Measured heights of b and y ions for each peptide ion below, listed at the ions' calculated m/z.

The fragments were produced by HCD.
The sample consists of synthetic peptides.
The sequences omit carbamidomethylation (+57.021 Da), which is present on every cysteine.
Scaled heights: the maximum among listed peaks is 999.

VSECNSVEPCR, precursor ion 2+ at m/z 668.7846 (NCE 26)
175.119 : 40 y1+
187.108 : 80 b2+
316.150 : 30 b3+
335.150 : 30 y2+
432.202 : 999 y3+
476.181 : 60 b4+
511.213 : 110 y8++
561.245 : 539 y4+
575.734 : 80 y9++
590.224 : 60 b5+
619.250 : 80 y10++
660.313 : 300 y5+
677.256 : 60 b6+
747.345 : 270 y6+
776.324 : 40 b7+
861.388 : 300 y7+
905.367 : 70 b8+
1021.419 : 260 y8+
1150.462 : 120 y9+
1237.494 : 80 y10+

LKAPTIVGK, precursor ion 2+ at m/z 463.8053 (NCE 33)
147.113 : 280 y1+
204.134 : 250 y2+
242.186 : 350 b2+
303.203 : 330 y3+
307.697 : 90 y6++
313.223 : 160 b3+
407.263 : 180 y8++
416.287 : 120 y4+
511.324 : 60 b5+
517.334 : 80 y5+
614.387 : 839 y6+
685.424 : 999 y7+
813.519 : 130 y8+

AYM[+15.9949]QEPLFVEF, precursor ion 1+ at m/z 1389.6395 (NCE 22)
382.143 : 10 b3+
510.202 : 30 b4+
639.244 : 300 b5+
736.297 : 30 b6+
751.403 : 999 y6+
849.381 : 260 b7+
880.445 : 70 y7+
996.450 : 569 b8+
1008.504 : 50 y8+
1095.518 : 899 b9+
1155.539 : 40 y9+
1224.561 : 330 b10+

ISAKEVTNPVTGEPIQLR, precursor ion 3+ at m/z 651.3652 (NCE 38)
175.119 : 140 y1+
201.123 : 100 b2+
288.203 : 40 y2+
313.703 : 70 y5++
400.255 : 30 b4+
416.262 : 70 y3+
422.232 : 60 b8++
470.759 : 30 b9++
529.298 : 50 b5+
529.346 : 20 y4+
599.327 : 10 b12++
612.341 : 20 y11++
626.398 : 719 y5+
628.366 : 80 b6+
712.375 : 40 b14++
729.414 : 70 b7+
755.441 : 60 y6+
812.462 : 360 y7+
843.457 : 390 b8+
913.510 : 999 y8+
1012.579 : 50 y9+
1109.631 : 40 y10+